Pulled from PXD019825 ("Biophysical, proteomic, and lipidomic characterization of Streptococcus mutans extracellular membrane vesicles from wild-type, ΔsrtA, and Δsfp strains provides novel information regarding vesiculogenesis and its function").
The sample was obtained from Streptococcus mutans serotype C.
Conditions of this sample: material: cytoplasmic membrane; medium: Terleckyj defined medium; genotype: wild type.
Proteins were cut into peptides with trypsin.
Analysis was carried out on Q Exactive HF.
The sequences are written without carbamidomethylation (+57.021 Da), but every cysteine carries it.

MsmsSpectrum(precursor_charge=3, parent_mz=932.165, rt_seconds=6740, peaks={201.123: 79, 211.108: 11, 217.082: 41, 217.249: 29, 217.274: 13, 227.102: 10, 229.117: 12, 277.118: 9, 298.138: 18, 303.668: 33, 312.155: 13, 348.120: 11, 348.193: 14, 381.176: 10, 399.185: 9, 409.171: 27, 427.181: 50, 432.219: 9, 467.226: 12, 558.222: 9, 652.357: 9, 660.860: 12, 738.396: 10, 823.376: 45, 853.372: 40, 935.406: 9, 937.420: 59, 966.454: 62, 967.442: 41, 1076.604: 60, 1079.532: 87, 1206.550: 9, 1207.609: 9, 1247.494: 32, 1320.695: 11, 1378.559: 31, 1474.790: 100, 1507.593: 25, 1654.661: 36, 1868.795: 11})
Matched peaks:
ion	m/z
y10	1076.604
y14	1474.790
b2 +DT	217.082
b4 +LH	467.226
b7 +EEQ	853.372
b7 2+	427.181
b8 +L	966.454
b9 +I	1079.532
b10 +K	1207.609
b11 +I	1320.695
b11 2+	660.860
y2-NH3	201.123
b3-H2O	312.155
b11-NH3 2+	652.357
int. PE	227.102
int. PEA	298.138
int. PEAT	399.185
Possible identities:
1. DTLHEEQLIKIPEATPTELFASLAK: 90%
Molecular formula: C126H204N30O41; Calculated mass: 2793.4800 Da; Bonds covered: 8 of 24; Protein match: Alpha-1,4 glucan phosphorylase (IGS65_001035, A0AAX1K3M9); Protein positions: 14-38; Taxon: Streptococcus mutans